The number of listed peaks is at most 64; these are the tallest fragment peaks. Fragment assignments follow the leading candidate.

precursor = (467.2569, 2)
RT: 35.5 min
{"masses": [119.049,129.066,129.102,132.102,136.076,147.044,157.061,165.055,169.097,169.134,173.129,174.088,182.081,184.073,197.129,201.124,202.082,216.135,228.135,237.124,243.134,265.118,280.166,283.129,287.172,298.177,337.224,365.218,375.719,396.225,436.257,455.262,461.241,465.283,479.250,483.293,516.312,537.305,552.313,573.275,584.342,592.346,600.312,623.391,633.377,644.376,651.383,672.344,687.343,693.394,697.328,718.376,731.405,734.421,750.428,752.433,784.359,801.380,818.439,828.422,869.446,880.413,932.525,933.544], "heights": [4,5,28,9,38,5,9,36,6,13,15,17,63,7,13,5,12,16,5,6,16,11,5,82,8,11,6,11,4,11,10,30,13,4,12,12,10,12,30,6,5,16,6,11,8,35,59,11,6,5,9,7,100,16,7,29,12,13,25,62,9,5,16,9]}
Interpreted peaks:
182.081: y1
283.129: y2
479.250: y4
718.376: y7
216.135: b2
287.172: b3
455.262: b5
228.135: b5++
552.313: b6
651.383: b7
752.433: b8
265.118: y2-H2O
461.241: y4-H2O
633.377: b7-H2O
734.421: b8-H2O
623.391: a7
280.166: PVT-H2O internal
298.177: PVT internal
365.218: PAPV internal
136.076: imm(Y)
Proposed peptides: {"SKAPAPVTY": "secure, 99%"}
Elemental formula: C43H68N10O13
Error: +2.7 ppm
Share of listed intensity explained: 42%
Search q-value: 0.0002
Taxon: Homo sapiens
Precursor neutral mass: 932.499 Da
Residues the ladder does not order: S1-K2, P4-A5

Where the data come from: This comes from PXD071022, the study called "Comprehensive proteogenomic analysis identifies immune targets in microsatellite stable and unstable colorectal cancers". Sample from Homo sapiens. The sample: material: primary tumor tissue (colon); clinical group: colorectal adenocarcinoma; extract: HLA class I peptides (W6/32 immunoprecipitation). Digestion: none; peptides measured without protease treatment. Spectra were acquired on Orbitrap Ascend.